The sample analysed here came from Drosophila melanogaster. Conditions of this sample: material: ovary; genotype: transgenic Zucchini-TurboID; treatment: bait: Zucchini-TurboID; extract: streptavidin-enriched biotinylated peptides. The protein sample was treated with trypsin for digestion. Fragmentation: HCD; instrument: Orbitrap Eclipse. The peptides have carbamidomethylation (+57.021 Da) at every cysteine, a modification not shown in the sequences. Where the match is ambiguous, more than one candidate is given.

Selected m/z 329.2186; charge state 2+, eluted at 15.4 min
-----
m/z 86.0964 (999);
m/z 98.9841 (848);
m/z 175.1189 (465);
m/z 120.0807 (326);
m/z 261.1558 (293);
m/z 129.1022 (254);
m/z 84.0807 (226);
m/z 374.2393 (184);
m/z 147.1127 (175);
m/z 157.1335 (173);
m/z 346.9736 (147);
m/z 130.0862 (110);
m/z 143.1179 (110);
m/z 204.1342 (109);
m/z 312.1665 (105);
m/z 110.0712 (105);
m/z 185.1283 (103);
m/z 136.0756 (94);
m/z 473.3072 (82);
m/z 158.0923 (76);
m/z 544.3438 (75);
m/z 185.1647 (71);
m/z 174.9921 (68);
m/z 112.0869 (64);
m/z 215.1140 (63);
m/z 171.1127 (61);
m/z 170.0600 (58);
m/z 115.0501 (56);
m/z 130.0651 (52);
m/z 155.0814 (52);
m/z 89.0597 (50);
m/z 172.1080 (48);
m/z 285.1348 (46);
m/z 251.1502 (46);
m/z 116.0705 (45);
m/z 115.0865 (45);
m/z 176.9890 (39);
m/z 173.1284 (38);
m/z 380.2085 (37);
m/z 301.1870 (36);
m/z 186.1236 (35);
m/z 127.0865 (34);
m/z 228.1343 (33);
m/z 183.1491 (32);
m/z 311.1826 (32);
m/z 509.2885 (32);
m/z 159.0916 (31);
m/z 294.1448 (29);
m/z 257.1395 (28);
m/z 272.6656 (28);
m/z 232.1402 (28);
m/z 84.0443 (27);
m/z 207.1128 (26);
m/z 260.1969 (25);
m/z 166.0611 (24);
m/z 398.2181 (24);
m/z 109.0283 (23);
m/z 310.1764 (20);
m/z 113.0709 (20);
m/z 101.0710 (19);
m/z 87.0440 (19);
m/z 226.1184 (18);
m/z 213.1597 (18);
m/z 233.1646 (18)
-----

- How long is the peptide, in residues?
  The peptide has 7 residues.

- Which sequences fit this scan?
  IALVGGK
Posterior probability: 90%

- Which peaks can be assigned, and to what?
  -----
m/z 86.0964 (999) [imm(L/I)];
m/z 98.9841 (848) [?];
m/z 175.1189 (465) [?];
m/z 120.0807 (326) [?];
m/z 261.1558 (293) [y3];
m/z 129.1022 (254) [y1-H2O];
m/z 84.0807 (226) [imm(K-NH3)];
m/z 374.2393 (184) [?];
m/z 147.1127 (175) [y1];
m/z 157.1335 (173) [a2];
m/z 346.9736 (147) [?];
m/z 130.0862 (110) [y1-NH3];
m/z 143.1179 (110) [?];
m/z 204.1342 (109) [y2];
m/z 312.1665 (105) [?];
m/z 110.0712 (105) [?];
m/z 185.1283 (103) [b2];
m/z 136.0756 (94) [?];
m/z 473.3072 (82) [y5];
m/z 158.0923 (76) [?];
m/z 544.3438 (75) [y6];
m/z 185.1647 (71) [?];
m/z 174.9921 (68) [?];
m/z 112.0869 (64) [?];
m/z 215.1140 (63) [?];
m/z 171.1127 (61) [?];
m/z 170.0600 (58) [?];
m/z 115.0501 (56) [?];
m/z 130.0651 (52) [?];
m/z 155.0814 (52) [?];
m/z 89.0597 (50) [?];
m/z 172.1080 (48) [?];
m/z 285.1348 (46) [?];
m/z 251.1502 (46) [?];
m/z 116.0705 (45) [?];
m/z 115.0865 (45) [?];
m/z 176.9890 (39) [?];
m/z 173.1284 (38) [?];
m/z 380.2085 (37) [?];
m/z 301.1870 (36) [?];
m/z 186.1236 (35) [y2-H2O];
m/z 127.0865 (34) [?];
m/z 228.1343 (33) [?];
m/z 183.1491 (32) [?];
m/z 311.1826 (32) [?];
m/z 509.2885 (32) [?];
m/z 159.0916 (31) [?];
m/z 294.1448 (29) [?];
m/z 257.1395 (28) [?];
m/z 272.6656 (28) [?];
m/z 232.1402 (28) [?];
m/z 84.0443 (27) [?];
m/z 207.1128 (26) [?];
m/z 260.1969 (25) [?];
m/z 166.0611 (24) [?];
m/z 398.2181 (24) [?];
m/z 109.0283 (23) [?];
m/z 310.1764 (20) [?];
m/z 113.0709 (20) [?];
m/z 101.0710 (19) [?];
m/z 87.0440 (19) [?];
m/z 226.1184 (18) [?];
m/z 213.1597 (18) [?];
m/z 233.1646 (18) [?]
-----

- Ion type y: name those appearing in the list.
  y1, y2, y3, y5 and y6.

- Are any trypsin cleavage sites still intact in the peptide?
  None.

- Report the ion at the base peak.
  The m/z 86.0964 peak is imm(L/I), meaning the immonium ion of leucine or isoleucine.

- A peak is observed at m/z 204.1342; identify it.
  Peak m/z 204.1342 -> y2: the last 2 residues (GK), charge 1+.